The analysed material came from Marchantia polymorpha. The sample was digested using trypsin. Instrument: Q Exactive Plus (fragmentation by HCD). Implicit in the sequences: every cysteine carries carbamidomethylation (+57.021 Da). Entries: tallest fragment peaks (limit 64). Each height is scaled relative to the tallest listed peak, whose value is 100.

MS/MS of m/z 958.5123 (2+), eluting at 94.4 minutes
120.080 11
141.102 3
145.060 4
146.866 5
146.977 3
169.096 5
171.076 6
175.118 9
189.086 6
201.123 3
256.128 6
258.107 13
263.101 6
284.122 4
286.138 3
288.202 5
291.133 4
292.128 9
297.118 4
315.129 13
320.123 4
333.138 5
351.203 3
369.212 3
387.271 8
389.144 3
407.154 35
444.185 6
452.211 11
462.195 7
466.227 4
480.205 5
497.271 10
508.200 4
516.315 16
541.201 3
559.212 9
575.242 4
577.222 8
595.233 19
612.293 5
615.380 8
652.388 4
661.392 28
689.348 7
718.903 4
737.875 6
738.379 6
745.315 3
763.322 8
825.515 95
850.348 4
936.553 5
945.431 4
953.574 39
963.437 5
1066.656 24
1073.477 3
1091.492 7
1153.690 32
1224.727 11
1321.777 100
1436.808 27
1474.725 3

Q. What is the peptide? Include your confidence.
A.
- STSGFDPASLQPIVEVLR [confident, 99%]

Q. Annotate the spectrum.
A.
- immonium F, 120.080
- int. PA-CO, 141.102
- int. SG, 145.060
- int. PA, 169.096
- b_2-H2O, 171.076
- y_1, 175.118
- b_2, 189.086
- int. SL, 201.123
- int. PAS, 256.128
- b_3-H2O, 258.107
- int. FD, 263.101
- int. DPA, 284.122
- y_2, 288.202
- int. SGF, 292.128
- b_4-H2O, 315.129
- int. GFD, 320.123
- b_4, 333.138
- int. PASL, 369.212
- y_3, 387.271
- int. SGFD, 407.154
- a_5, 452.211
- b_5-H2O, 462.195
- b_5, 480.205
- int. PASLQ, 497.271
- y_4, 516.315
- b_6-H2O, 577.222
- b_6, 595.233
- y_5, 615.380
- y_12-H2O^2, 652.388
- y_12^2, 661.392
- y_13^2, 718.903
- b_8-H2O, 745.315
- b_8, 763.322
- y_7, 825.515
- b_9, 850.348
- y_8-NH3, 936.553
- b_10-H2O, 945.431
- y_8, 953.574
- b_10, 963.437
- y_9, 1066.656
- b_11-H2O, 1073.477
- b_11, 1091.492
- y_10, 1153.690
- y_11, 1224.727
- y_12, 1321.777
- y_13, 1436.808

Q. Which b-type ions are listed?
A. b2, b4, b5, b6, b8, b9, b10 and b11.

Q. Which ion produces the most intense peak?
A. m/z 1321.777 is labelled y_12, which refers to the last 12 residues (PASLQPIVEVLR), charge 1+.